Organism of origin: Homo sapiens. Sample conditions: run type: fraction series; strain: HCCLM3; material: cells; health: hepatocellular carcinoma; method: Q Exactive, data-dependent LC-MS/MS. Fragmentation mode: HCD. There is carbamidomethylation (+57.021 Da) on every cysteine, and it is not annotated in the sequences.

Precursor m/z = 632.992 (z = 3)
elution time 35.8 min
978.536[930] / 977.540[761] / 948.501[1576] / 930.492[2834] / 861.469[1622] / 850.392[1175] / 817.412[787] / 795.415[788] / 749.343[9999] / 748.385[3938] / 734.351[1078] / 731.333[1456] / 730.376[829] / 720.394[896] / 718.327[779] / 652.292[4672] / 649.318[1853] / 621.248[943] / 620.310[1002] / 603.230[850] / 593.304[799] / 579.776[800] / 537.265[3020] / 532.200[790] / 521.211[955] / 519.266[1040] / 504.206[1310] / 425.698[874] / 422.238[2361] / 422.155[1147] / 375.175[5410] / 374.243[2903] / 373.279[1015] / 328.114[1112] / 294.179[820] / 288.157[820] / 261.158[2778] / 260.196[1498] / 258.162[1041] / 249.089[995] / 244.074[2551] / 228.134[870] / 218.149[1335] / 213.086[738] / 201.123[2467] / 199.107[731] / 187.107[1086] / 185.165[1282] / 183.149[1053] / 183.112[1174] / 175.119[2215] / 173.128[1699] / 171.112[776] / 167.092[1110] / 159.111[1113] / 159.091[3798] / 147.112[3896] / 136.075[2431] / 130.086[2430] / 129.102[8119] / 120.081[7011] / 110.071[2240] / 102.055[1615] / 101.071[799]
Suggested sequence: KVYEEVLSVTPN(deam)DGFAK
Certainty: near certain, 99%
Modifications: deamidation on N12
Formula: C86H133N19O29
Calculated monoisotopic mass: 1895.9517 Da
Backbone bonds with an ion: 12 of 16
From protein: Aspartyl/asparaginyl beta-hydroxylase (ASPH, Q12797)
Position in protein: 475-491
Organism: Homo sapiens
Observed mass: 1895.954 Da
Order not shown by the fragments: K1-E5
Explained peaks:
749.34 → y(7)
129.10 → y(1)-H2O
120.08 → imm(F)
375.18 → y(7)²⁺
652.29 → y(6)
748.39 → b(6)
147.11 → y(1)
537.27 → y(5)
930.49 → b(8)-H2O
201.12 → y(2)-NH3
136.08 → imm(Y)
130.09 → y(1)-NH3
422.24 → y(4)
649.32 → b(5)
861.47 → b(7)
102.06 → imm(E)
948.50 → b(8)
731.33 → y(7)-H2O
218.15 → y(2)
850.39 → y(8)
183.11 → y(3)²⁺
422.16 → internal YEE
159.11 → internal SV-CO
328.11 → internal PN(deam)D
187.11 → internal SV
720.39 → a(6)
425.70 → y(8)²⁺
730.38 → b(6)-H2O
288.16 → internal SVT
532.20 → internal PN(deam)DGF
171.11 → internal TP-CO
213.09 → internal PN(deam)
199.11 → internal TP